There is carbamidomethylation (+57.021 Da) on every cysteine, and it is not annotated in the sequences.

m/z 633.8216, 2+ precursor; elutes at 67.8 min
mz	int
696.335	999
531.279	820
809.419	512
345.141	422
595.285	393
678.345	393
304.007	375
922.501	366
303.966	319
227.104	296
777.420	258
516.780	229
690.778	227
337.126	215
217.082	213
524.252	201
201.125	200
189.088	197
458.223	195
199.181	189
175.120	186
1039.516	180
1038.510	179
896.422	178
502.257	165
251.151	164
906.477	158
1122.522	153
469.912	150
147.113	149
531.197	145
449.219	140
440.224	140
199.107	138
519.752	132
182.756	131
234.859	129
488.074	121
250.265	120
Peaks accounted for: 175.120 [y1], 189.088 [a2], 217.082 [b2], 345.141 [b3], 458.223 [b4], 516.780 [y9-H2O++], 524.252 [y4], 595.285 [y5], 696.335 [y6], 809.419 [y7], 922.501 [y8]
Assignment: SEQLLTAFSDR [firm, 99%]
Mods: none; Calculated mass: 1265.6252 Da; Intensity explained: 40%; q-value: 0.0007; Protein's organism: Danio rerio; Precursor neutral mass: 1265.629 Da; Order taken from the database: S1-E2, F8-D10

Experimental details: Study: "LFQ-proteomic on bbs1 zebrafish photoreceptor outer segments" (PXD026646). The sample under study is from Danio rerio. Conditions of this sample: material: photoreceptor outer segments (retina); genotype: wild type sibling; time: adult, 5 months; extract: sucrose gradient enriched outer segments. The enzyme used for digestion was trypsin. Instrument: Q Exactive HF, HCD.